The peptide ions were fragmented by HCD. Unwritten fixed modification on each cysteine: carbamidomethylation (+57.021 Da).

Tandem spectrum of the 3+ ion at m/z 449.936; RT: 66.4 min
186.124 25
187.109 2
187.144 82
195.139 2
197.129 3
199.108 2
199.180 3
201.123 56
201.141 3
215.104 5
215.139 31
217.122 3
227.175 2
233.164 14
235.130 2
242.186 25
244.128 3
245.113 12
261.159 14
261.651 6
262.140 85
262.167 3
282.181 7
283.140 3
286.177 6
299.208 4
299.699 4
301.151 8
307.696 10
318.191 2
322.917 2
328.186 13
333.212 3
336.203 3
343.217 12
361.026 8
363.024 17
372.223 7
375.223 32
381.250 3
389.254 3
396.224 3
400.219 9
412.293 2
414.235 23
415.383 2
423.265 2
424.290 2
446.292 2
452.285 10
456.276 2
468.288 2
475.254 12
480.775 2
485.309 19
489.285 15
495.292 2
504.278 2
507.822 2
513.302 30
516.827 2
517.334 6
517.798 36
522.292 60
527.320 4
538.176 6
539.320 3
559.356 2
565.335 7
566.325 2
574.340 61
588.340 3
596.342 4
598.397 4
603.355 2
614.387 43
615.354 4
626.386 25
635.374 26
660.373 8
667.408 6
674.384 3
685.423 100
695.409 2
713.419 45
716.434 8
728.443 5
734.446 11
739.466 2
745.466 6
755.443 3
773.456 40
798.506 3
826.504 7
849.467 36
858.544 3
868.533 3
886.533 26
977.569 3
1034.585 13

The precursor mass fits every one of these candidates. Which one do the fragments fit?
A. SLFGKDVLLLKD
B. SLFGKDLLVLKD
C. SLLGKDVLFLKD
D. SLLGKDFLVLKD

Which one? C, SLLGKDVLFLKD. Matched b and y fragment ions: 4 for A, 4 for B, 16 for C and 10 for D.

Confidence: firm
Annotation:
186.124 → internal GK
187.109 → internal DV-CO
199.180 → internal LL-CO
201.123 → b2
215.104 → internal DV
227.175 → internal LL
233.164 → internal LF-CO
242.186 → internal LK
244.128 → y2-H2O
245.113 → y2-NH3
261.159 → internal LF
261.651 → y4++
262.140 → y2
299.208 → internal LGK
301.151 → internal GKD
318.191 → y5++
328.186 → internal DVL
375.223 → y3
389.254 → internal FLK
400.219 → internal GKDV
412.293 → internal LLGK
414.235 → internal LGKD
475.254 → internal DVLF
480.775 → y8-NH3++
489.285 → y8++
504.278 → y4-H2O
517.798 → y9++
522.292 → y4
565.335 → y10-H2O++
574.340 → y10++
596.342 → b6-H2O
635.374 → y5
685.423 → a7
695.409 → b7-H2O
713.419 → b7
716.434 → y6-H2O
734.446 → y6
798.506 → a8
826.504 → b8
849.467 → y7
977.569 → y8
1034.585 → y9